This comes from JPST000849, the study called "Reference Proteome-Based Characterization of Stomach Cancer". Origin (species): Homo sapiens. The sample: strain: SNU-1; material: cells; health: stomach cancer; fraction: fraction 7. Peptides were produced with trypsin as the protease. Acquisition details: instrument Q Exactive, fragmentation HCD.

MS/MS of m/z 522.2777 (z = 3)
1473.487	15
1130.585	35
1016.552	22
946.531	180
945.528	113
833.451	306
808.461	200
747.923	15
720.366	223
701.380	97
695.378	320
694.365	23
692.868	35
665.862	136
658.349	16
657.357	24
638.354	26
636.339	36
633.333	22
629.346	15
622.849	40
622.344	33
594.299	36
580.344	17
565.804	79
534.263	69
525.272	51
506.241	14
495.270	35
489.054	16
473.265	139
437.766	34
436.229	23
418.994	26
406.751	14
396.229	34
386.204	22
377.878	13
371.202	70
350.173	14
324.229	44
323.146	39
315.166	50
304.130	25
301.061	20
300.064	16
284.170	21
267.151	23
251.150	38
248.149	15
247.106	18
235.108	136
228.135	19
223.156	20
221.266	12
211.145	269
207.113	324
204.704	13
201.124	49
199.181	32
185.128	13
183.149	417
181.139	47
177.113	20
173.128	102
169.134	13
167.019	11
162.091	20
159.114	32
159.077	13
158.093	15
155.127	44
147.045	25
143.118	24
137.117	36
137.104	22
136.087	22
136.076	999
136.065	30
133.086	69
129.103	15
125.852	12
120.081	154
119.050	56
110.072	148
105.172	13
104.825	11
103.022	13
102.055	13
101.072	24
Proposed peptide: YASINAHLGIEQSR[Label:13C(6)]
Match probability: 99%
Runners-up: none
Formula: C61[13C]6H107N21O22 | Share of listed intensity explained: 55% | Cleavages seen: 12 of 13 | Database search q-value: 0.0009 | Stretches of unproven order: Q12-S13
Matched peaks: 101.07 is imm. Q, 102.06 is imm. E, 110.07 is imm. H, 136.08 is imm. Y, 159.08 is internal AS, 173.13 is internal SI-CO, 181.14 is y1, 201.12 is internal SI, 207.11 is a2, 223.16 is internal HL-CO, 228.14 is internal IN, 235.11 is b2, 251.15 is internal HL, 304.13 is b3-H2O, 315.17 is internal SIN, 323.15 is internal NAH, 386.20 is internal ASIN, 396.23 is y3, 436.23 is internal INAH, 473.27 is y8++, 525.27 is y4, 565.80 is y10++, 622.34 is y11++, 622.85 is y11++ 13C, 638.35 is y5, 657.36 is y12-NH3++, 665.86 is y12++, 692.87 is y13-NH3++, 695.38 is y6, 701.38 is y13++, 808.46 is y7, 945.53 is y8, 1016.55 is y9